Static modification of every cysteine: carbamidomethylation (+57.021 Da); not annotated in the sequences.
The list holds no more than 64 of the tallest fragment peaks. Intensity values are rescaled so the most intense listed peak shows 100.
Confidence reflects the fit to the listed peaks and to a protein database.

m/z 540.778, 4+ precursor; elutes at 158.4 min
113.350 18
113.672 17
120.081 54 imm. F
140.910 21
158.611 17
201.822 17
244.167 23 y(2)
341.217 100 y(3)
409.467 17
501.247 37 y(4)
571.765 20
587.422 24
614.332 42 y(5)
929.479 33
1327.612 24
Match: TDVNKIEEFLEEVLCPPK
P(correct): 60%
Precursor neutral mass: 2159.083 Da

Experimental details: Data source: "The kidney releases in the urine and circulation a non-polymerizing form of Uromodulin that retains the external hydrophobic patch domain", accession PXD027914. Source species: Homo sapiens. Recorded for this sample: material: urine; method: Orbitrap Exploris 480, FAIMS 3 compensation voltages, 180 min gradient. Digested with trypsin. Fragmentation by HCD.